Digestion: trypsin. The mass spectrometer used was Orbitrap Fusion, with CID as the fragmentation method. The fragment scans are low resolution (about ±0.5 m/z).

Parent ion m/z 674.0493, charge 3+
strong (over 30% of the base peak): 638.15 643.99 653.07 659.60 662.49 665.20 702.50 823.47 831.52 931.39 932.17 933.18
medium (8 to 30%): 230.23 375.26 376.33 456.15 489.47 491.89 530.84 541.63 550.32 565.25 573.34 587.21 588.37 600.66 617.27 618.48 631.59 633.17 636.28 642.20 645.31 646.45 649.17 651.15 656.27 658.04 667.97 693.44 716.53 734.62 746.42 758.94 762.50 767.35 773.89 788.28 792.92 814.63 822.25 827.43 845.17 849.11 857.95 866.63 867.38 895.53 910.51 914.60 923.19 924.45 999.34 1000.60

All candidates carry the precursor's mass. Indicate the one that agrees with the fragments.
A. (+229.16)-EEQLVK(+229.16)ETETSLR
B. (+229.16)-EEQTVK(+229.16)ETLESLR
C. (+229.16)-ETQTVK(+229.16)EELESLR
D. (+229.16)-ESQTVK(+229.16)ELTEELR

The answer is C, (+229.16)-ETQTVK(+229.16)EELESLR. Counting the matched b and y ions gives 9 for A, 10 for B, 14 for C and 4 for D.

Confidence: confident, 99%
Peak labels:
b10(2+): 823.47
b7(2+): 638.15
b8(2+): 702.50
y12(2+): 831.52
y5: 617.27
b9(2+): 758.94
b6(2+): 573.34
y3: 375.26
y6: 746.42